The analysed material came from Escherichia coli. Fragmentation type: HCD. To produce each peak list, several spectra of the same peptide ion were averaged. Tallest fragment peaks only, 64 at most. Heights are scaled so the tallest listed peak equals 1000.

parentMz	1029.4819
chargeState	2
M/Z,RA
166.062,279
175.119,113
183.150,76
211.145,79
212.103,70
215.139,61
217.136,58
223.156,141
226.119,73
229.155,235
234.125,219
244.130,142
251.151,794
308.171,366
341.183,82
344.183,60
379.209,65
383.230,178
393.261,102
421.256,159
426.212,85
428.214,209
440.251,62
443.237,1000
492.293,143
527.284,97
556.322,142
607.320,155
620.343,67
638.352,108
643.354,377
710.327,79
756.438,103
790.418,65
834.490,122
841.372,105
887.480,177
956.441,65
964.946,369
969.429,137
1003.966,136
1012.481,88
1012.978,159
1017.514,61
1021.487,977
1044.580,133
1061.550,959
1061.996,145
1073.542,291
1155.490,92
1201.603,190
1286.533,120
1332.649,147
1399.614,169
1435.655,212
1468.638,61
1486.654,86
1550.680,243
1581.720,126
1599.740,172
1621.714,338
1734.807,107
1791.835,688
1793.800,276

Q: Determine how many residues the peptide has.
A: Number of residues: 19.

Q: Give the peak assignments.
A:
175.119 → y1
443.237 → y4
556.322 → y5
643.354 → y6
756.438 → y7
887.480 → y8
1073.542 → y10
1201.603 → y11
251.151 → b2
308.171 → b3
421.256 → b4
492.293 → b5
607.320 → b6
710.327 → b7
426.212 → y4-NH3
223.156 → a2
393.261 → a4
379.209 → internal HGLA

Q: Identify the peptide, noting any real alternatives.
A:
1. IHGLADCM(+15.99)QGEMISLPGNR | near certain, 98%